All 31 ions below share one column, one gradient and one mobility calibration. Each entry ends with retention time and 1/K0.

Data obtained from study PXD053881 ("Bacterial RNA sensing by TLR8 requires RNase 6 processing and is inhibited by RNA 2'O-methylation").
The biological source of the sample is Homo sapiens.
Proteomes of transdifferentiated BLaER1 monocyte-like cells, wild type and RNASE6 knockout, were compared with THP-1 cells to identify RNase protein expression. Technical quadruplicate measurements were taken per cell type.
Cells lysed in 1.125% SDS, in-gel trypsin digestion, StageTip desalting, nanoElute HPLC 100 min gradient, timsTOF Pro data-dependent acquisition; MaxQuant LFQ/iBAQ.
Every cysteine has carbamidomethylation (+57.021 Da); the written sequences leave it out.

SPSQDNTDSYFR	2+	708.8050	24.2	0.957
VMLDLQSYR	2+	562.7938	53.5	0.903
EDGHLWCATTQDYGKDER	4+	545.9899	31.1	0.836
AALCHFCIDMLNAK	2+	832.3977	65.1	1.094
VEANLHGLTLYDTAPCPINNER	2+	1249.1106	64.9	1.298
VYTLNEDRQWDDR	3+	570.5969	35.0	0.799
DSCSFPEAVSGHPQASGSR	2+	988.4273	27.5	1.099
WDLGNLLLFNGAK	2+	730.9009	90.2	1.006
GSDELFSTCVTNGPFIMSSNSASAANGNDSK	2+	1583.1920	78.1	1.450
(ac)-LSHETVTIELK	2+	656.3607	49.4	0.965
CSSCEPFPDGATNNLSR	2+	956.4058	40.8	1.097
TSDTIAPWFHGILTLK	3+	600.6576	84.3	0.820
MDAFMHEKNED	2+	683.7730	16.2	0.966
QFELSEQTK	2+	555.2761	23.4	0.867
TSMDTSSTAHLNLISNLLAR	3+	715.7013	78.3	0.888
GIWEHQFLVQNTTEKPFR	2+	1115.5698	61.0	1.293
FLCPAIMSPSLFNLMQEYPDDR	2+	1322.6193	92.0	1.322
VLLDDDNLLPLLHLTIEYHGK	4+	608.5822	88.3	0.856
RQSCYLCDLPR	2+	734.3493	34.2	1.010
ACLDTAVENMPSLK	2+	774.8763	60.6	1.024
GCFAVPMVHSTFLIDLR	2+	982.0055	83.9	1.207
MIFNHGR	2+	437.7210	9.3	0.788
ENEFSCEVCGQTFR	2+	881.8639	47.5	1.051
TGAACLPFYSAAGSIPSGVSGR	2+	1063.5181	73.5	1.179
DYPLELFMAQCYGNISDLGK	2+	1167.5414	92.1	1.254
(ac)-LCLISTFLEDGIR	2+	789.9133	95.2	1.052
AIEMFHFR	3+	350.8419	50.3	0.716
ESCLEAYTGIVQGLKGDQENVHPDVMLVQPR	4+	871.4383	79.9	1.034
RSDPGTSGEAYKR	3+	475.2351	2.8	0.805
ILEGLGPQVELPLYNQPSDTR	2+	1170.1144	82.7	1.275
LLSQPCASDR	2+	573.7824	14.4	0.891